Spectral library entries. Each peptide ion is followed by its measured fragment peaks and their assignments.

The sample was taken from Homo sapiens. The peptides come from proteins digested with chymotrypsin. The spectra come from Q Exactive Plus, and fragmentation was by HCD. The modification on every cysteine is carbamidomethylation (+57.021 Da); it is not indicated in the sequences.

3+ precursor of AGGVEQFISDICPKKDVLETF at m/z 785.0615
101.071|8 (a(2)+); 102.055|7 (Imm-E); 120.081|29 (Imm-F); 129.066|21 (b(2)+); 129.102|58 (int. GV-CO); 133.043|7 (Imm-C(cam));
141.066|6; 157.097|12 (int. GV); 166.086|30 (y(1)+); 186.087|54 (b(3)+); 186.123|9; 201.123|8 (int. IS);
214.118|11 (int. GGV); 229.118|8 (int. VE); 233.165|16 (int. FI-CO); 240.097|20 (int. EQ-H2O); 243.134|6 (int. LE); 248.139|6 (int. QF-CO);
257.160|100 (a(4)+); 258.108|22 (int. EQ); 261.159|7 (int. FI); 267.133|38 (y(2)+); 276.134|8 (int. QF); 285.155|30 (b(4)+);
316.150|7 (int. ISD); 343.162|7 (int. GGVE); 368.193|7; 378.164|6 (y(3)-H2O+); 386.205|11 (a(5)+); 387.164|18 (int. EQF-H2O);
389.217|6 (int. QFI); 396.185|10 (b(5)-H2O+); 405.176|14 (int. EQF); 414.198|15 (b(5)+); 463.218|8 (int. FISD); 474.233|15;
500.248|9; 542.251|6 (b(6)+); 675.358|9 (y(11)++); 681.431|8 (int. PKKDVL); 689.323|7 (b(7)+); 767.394|7;
773.402|7; 776.388|26 (y(13)++); 810.470|17; 823.925|9 (y(14)-H2O++); 832.929|26 (y(14)++); 897.960|6;
906.463|32 (y(15)++); 911.520|12; 952.484|6; 961.490|6 (y(16)-H2O++); 961.983|19 (y(16)-NH3++); 970.498|24 (y(16)++);
1017.503|7; 1026.009|12 (y(17)-H2O++); 1035.015|29 (y(17)++); 1071.548|7; 1076.599|21 (y(9)+); 1156.601|7;
1236.625|12 (y(10)+); 1285.638|11; 1349.720|6 (y(11)+); 1551.775|11 (y(13)+)
Chance of being right: 99%